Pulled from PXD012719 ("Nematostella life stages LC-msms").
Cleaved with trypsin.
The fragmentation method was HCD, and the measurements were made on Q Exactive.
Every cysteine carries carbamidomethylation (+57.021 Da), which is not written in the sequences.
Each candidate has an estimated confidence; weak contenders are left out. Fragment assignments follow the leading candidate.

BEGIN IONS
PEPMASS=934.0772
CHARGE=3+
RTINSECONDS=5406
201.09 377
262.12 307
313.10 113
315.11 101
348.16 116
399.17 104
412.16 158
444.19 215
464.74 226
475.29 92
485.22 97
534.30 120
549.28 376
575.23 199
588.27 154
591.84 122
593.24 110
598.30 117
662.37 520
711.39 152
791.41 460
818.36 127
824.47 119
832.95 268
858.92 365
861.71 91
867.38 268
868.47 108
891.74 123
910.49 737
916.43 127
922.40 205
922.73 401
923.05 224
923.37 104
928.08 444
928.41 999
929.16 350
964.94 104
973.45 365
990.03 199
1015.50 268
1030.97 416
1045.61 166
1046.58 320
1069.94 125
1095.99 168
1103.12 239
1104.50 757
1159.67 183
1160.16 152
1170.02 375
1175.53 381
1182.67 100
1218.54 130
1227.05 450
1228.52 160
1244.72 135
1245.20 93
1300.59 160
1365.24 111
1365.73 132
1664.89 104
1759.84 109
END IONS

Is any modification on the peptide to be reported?
None.

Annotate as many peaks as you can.
549.28: y5, 662.37: y6, 791.41: y7, 464.74: y8++, 1015.50: y9, 1175.53: y10, 588.27: y10++, 858.92: y15++, 916.43: y16++, 973.45: y17++, 1030.97: y18++, 1104.50: y19++, 1170.02: y20++, 1227.05: y21++, 818.36: y21+++, 1300.59: y22++, 867.38: y22+++, 201.09: b2, 348.16: b3, 593.24: b5, 1069.94: b18++, 964.94: y17-NH3++, 1095.99: y19-NH3++, 1218.54: y21-NH3++, 444.19: b4-H2O, 575.23: b5-H2O, 928.08: precursor-H2O+++, 928.41: precursor-NH3+++, 262.12: internal FN

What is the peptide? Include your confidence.
EAFNMFDNDRNGTICSHELGSVMR (very strong)